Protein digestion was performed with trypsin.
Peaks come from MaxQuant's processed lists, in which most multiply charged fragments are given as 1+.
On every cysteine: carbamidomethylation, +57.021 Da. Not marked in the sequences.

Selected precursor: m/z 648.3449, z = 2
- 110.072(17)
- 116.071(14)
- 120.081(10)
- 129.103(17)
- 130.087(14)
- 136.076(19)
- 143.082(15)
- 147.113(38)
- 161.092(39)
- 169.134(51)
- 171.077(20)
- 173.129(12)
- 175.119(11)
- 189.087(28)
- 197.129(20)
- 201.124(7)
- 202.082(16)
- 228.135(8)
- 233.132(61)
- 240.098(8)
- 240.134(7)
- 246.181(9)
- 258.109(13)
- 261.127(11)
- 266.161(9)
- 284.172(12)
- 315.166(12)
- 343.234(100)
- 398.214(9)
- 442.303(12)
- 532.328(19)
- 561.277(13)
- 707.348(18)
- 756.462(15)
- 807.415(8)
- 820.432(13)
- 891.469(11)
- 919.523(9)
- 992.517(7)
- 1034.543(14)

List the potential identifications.
1. TSSTYSNLVPVK (confidence 0.99)

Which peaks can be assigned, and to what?
129.10 = y1-H2O | 130.09 = y1-NH3 | 136.08 = imm. Y | 147.11 = y1 | 161.09 = a2 | 169.13 = internal-VP-CO | 171.08 = b2-H2O | 189.09 = b2 | 197.13 = internal-VP | 202.08 = internal-SN | 228.14 = internal-NL | 246.18 = y2 | 258.11 = b3-H2O | 315.17 = internal-SNL | 343.23 = y3 | 442.30 = y4 | 756.46 = y7 | 919.52 = y8

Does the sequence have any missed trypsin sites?
No site was missed.

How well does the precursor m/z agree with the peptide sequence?
Referenced to the computed m/z of 648.3457, the error is -1.3 ppm.

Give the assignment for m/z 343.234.
mz=343.234; ion=y3; description=the last 3 residues (PVK), charge 1+

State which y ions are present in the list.
y1, y2, y3, y4, y7 and y8.